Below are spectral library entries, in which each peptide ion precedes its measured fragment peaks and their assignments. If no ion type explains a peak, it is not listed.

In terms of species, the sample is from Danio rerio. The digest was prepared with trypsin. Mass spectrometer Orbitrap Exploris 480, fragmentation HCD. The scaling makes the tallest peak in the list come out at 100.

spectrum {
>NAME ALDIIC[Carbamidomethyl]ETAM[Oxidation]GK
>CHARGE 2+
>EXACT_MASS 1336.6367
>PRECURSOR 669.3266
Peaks
129.102 : 16.5 y1-H2O
157.134 : 33.6 a2
185.129 : 32.2 b2
300.156 : 100.0 b3
351.172 : 12.1 y3
413.241 : 18.3 b4
523.259 : 11.4 y5
652.292 : 18.0 y6
748.329 : 42.7 y7-CH4SO
812.327 : 64.5 y7
861.412 : 31.5 y8-CH4SO
925.413 : 46.4 y8
1153.528 : 22.6 y10
}
Confidence in the match: 99%

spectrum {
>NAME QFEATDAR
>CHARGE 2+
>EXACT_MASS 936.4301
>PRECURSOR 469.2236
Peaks
120.081 : 36.2 imm(F)
175.119 : 36.6 y1
246.156 : 100.0 y2
248.139 : 13.6 a2
258.122 : 13.8 b2-H2O
259.107 : 15.0 b2-NH3
361.184 : 12.2 y3
388.153 : 10.9 b3-NH3
460.217 : 32.7 precursor-H2O++
462.229 : 30.0 y4
533.268 : 59.3 y5
644.302 : 19.5 y6-H2O
662.310 : 60.4 y6
674.278 : 20.5 b6-H2O
809.377 : 16.4 y7
}
Confidence in the match: 99%

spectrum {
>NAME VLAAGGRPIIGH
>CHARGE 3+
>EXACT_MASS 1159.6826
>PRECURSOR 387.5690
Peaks
110.071 : 63.9 imm(H)
156.077 : 91.4 y1
185.165 : 100.0 a2
195.089 : 11.5 y2-H2O
213.099 : 40.2 y2
213.160 : 53.9 b2
439.256 : 24.8 y9++
474.773 : 37.0 y10++
531.317 : 9.9 y11++
722.435 : 13.8 b8
806.460 : 31.3 y8
877.508 : 21.6 y9
948.536 : 8.0 y10
}
Confidence in the match: 99%

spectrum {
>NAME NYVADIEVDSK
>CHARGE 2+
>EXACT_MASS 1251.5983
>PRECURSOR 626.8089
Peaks
129.102 : 36.9 y1-H2O
130.086 : 15.4 y1-NH3
136.076 : 77.6 imm(Y)
147.114 : 11.7 y1
234.146 : 21.9 y2
250.119 : 100.0 a2
278.115 : 44.6 b2
286.140 : 22.7 internal-VAD
349.173 : 16.5 y3
377.183 : 26.0 b3
429.199 : 11.0 internal-ADIE
448.238 : 22.8 y4
577.287 : 16.5 y5
690.376 : 17.8 y6
805.404 : 28.9 y7
876.432 : 83.1 y8
975.507 : 56.8 y9
}
Confidence in the match: 99%

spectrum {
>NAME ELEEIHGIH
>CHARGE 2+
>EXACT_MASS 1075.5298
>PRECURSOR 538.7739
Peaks
110.071 : 47.9 imm(H)
156.077 : 73.0 y1
215.139 : 100.0 a2
225.124 : 21.0 b2-H2O
243.134 : 26.8 b2
269.161 : 8.7 y2
308.172 : 31.0 y3-H2O
326.183 : 45.6 y3
354.166 : 16.1 b3-H2O
372.175 : 8.5 b3
408.706 : 16.5 y7-H2O++
437.214 : 7.3 internal-EIHG
463.242 : 48.8 y4
474.252 : 9.3 y8++
483.210 : 8.7 b4-H2O
529.770 : 20.0 precursor-H2O++
576.325 : 25.8 y5
687.362 : 9.7 y6-H2O
705.367 : 25.8 y6
733.354 : 7.3 b6-H2O
790.372 : 9.3 b7-H2O
816.406 : 15.7 y7-H2O
834.413 : 37.9 y7
}
Confidence in the match: 99%